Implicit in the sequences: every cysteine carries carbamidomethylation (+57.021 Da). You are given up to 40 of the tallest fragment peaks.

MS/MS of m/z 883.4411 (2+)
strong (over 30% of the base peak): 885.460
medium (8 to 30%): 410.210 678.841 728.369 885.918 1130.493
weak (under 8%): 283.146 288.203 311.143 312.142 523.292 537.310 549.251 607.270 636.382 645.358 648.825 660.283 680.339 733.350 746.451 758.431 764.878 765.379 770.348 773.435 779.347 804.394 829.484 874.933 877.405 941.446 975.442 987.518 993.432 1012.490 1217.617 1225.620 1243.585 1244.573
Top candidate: YFVLLHDVTEGEESK (confidence 99%)
Modifications: none | Molecular formula: C80H120N18O27 | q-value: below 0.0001 | Neutral mass: 1764.868 Da | Stretches of unproven order: Y1-F2, D7-V8, T9-E10, G11-K15
Fragment annotation: 678.841 (y12²⁺); 410.210 (b3); 1130.493 (y10); 728.369 (y13²⁺); 975.442 (y9-H2O); 311.143 (b2); 1243.585 (y11); 523.292 (b4); 874.933 (parent-NH3²⁺); 549.251 (y5); 773.435 (b6); 660.283 (y6-H2O); 987.518 (b8); 993.432 (y9); 779.347 (y7); 283.146 (a2); 636.382 (b5); 1217.617 (b10)

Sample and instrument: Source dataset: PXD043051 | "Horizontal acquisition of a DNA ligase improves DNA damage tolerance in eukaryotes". This sample is of Adineta vaga origin. The sample: material: whole animal soluble protein extract. Protease: trypsin. Spectra from timsTOF Pro.